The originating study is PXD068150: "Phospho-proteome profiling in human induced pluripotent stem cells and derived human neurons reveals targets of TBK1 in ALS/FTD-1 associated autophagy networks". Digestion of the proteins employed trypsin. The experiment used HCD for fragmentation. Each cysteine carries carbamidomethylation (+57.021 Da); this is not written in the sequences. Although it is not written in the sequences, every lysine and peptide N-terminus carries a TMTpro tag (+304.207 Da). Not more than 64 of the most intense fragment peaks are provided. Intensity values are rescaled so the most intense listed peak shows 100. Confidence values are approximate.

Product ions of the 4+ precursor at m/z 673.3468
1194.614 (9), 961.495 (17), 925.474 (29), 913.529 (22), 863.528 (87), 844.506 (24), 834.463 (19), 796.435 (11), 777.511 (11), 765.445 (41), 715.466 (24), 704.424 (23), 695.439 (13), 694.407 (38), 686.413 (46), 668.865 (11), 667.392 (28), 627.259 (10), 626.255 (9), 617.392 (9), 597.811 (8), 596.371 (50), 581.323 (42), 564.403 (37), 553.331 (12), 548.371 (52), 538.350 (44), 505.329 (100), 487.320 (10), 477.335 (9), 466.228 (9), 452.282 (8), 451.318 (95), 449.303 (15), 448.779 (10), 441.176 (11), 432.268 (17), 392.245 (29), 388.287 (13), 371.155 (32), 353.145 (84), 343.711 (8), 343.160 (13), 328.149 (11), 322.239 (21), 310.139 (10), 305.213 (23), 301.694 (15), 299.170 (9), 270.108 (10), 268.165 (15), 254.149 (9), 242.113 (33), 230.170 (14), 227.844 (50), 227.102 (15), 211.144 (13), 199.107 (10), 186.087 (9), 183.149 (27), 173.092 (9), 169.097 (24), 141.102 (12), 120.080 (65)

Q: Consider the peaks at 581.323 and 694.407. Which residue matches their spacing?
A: That is a gap of 113.084, so it matches leucine or isoleucine (L/I) (residue mass 113.084).

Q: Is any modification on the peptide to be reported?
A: No.

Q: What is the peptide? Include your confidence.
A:
  FELACLANLCPETAEESK [0.99]

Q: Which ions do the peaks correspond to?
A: 120.080 (imm. F), 299.170 (int. LAN), 305.213 (tag ion), 310.139 (int. PET-H2O), 328.149 (int. PET), 451.318 (y1), 452.282 (b1), 538.350 (y2), 553.331 (a2), 581.323 (b2), 597.811 (y8(2+)), 667.392 (y3), 694.407 (b3), 765.445 (b4), 796.435 (y4), 925.474 (b5), 1194.614 (y8)

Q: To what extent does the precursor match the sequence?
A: The theoretical value, m/z 673.3470, yields a relative error of -0.3 ppm.

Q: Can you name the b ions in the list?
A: b1, b2, b3, b4 and b5.

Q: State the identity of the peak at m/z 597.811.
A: At m/z 597.811: y8(2+), corresponding to the last 8 residues (PETAEESK), charge 2+.

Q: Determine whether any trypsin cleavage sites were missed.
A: It has none.